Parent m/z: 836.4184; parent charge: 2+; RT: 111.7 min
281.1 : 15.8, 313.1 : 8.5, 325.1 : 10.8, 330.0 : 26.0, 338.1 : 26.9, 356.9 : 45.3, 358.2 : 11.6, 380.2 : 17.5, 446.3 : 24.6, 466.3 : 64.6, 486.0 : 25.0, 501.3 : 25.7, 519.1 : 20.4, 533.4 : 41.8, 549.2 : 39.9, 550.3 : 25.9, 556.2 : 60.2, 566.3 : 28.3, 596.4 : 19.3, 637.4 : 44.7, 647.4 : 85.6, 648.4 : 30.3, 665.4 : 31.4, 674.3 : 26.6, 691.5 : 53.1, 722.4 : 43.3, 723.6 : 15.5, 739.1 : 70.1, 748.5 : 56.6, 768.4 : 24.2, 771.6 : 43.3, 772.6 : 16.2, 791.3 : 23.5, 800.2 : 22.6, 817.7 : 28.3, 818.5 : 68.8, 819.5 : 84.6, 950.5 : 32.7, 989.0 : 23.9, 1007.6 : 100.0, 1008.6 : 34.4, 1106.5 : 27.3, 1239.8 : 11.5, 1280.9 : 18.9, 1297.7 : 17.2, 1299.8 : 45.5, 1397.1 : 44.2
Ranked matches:
* (-17.03)-QPANATVTAIEM(+15.99)AVEK: high, 90%
Monoisotopic mass: 1670.8185 Da
Matched intensity: 41%
Bonds covered: 5 of 15
Neutral mass: 1670.822 Da
Order taken from the database: Q1-T6, T8-I10, E11-M12, V14-K16
What each peak is:
y4 446.3
b6-17 549.2
b6 566.3
a7 637.4
b7-18 647.4
b7-18 iso1 648.4
b7 665.4
y6 722.4
b8-18 748.5
b9-18 819.5
b10 950.5
y9 1007.6
y9 iso1 1008.6
y10 1106.5
b13 1297.7

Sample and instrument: Cleaved with trypsin. Fragmentation was done with CID. The fragment scans are low resolution (about ±0.5 m/z).